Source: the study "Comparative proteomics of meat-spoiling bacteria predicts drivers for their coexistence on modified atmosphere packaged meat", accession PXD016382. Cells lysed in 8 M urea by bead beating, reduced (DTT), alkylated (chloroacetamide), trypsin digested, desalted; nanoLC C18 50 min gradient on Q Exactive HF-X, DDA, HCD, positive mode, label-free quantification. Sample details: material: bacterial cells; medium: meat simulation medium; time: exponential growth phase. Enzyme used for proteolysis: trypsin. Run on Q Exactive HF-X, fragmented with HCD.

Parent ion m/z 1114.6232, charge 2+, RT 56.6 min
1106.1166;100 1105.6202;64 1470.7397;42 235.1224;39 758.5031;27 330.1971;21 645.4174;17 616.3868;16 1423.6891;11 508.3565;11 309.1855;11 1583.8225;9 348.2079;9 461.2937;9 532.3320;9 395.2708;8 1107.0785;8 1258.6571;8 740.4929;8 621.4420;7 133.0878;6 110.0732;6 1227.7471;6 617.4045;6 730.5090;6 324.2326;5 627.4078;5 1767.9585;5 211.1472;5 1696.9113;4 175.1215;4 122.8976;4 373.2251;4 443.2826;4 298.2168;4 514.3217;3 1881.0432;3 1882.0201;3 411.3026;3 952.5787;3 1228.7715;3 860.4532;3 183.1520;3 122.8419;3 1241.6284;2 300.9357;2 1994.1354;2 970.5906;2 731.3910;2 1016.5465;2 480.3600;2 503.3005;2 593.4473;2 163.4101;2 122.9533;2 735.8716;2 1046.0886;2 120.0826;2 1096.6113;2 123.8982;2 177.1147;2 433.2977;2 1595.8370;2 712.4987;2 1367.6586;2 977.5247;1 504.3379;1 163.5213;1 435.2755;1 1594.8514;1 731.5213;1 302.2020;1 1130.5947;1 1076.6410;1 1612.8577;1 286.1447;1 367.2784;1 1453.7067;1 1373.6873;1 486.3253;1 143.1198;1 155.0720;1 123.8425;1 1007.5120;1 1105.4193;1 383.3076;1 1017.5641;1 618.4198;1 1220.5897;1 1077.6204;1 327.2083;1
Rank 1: HPIIALLPDQNGVEDLGGTLR (confident)
Mods: none
Elemental formula: C98H162N28O31
Calculated monoisotopic mass: 2227.1961 Da
Precursor mass error: +16.0 ppm
Matched intensity: 82%
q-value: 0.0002
Protein's organism: Brochothrix thermosphacta
Measured neutral mass: 2227.232 Da
Stretches of unproven order: G12-V13, E14-D15, G17-L20
Fragment matches: 1106.1166: prec-NH3²⁺, 1105.6202: prec-H2O²⁺, 1470.7397: y14, 235.1224: b2, 758.5031: b7, 330.1971: b3-H2O, 645.4174: b6, 616.3868: y6, 508.3565: PIIAL internal, 1583.8225: y15, 348.2079: b3, 461.2937: b4, 532.3320: b5, 395.2708: PIIA internal, 1258.6571: y12, 740.4929: b7-H2O, 621.4420: PIIALL internal, 110.0732: immonium H, 730.5090: a7, 324.2326: PII internal, 627.4078: b6-H2O, 1767.9585: y17, 211.1472: PI internal, 1696.9113: y16, 175.1215: y1, 443.2826: b4-H2O, 298.2168: IIA internal, 514.3217: b5-H2O, 1881.0432: y18, 411.3026: IIAL internal, 952.5787: b9-H2O, 860.4532: y8, 183.1520: PI-CO internal, 1241.6284: y12-NH3, 1994.1354: y19, 970.5906: b9, 1016.5465: y10, 503.3005: y5, 735.8716: y14²⁺, 1046.0886: y20²⁺, 433.2977: a4, 1595.8370: b15-NH3, 504.3379: a5, 1594.8514: b15-H2O, 1130.5947: y11, 1612.8577: b15, 286.1447: GVE internal, 1453.7067: y14-NH3, 1373.6873: y13